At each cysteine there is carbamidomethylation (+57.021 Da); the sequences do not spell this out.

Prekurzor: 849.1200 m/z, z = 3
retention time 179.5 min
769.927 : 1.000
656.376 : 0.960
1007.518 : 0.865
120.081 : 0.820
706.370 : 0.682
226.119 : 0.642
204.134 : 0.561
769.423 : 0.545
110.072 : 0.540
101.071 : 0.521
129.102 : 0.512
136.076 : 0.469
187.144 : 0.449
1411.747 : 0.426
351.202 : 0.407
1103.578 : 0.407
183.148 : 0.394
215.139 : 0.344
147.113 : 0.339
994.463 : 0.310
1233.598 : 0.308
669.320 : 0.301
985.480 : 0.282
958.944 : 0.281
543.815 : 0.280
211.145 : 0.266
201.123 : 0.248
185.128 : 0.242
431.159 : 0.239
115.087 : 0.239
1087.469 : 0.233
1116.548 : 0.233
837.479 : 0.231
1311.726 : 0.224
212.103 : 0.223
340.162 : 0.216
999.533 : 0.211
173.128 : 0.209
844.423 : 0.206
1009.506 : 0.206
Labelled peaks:
- y1 +K, 147.113
- y2 +G, 204.134
- y3 +F, 351.202
- y10 2+, 543.815
- y12 +PQ, 1311.726
- y12 2+, 656.376
- y14 2+ +PE, 769.423
- y20 2+, 1103.578
- b2 +IP, 211.145
- b9, 1007.518
- b11 +PE, 1233.598
- y1-H2O, 129.102
- a2, 183.148
- internal LS-CO, 173.128
- internal AL, 185.128
- internal TL-CO, 187.144
- internal LS, 201.123
- internal PN, 212.103
- internal TL, 215.139
- internal PQ, 226.119
- internal QPN, 340.162
- internal PNQTLD, 669.320
- imm. Q, 101.071
- imm. H, 110.072
- imm. F, 120.081
- y14 2+ M+1, 769.927
Candidates: {"IPQPNQTLDPEPQHLSLTALFGK isolated at M+1": "fairly high, 90%"}
Elemental formula: C115H182N30O35
Theoretical neutral mass: 2543.3384 Da
Explained intensity: 74%
Bonds covered: 8 of 22

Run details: The biological material was derived from Homo sapiens. Recorded for this sample: material: formalin-fixed paraffin-embedded tumor tissue; clinical group: diffuse large B-cell lymphoma; mixed: patient tumor and super-SILAC cell line standard; extract: tryptic peptides, strong anion exchange fractionation. Cleavage enzyme: trypsin. Fragmented by HCD.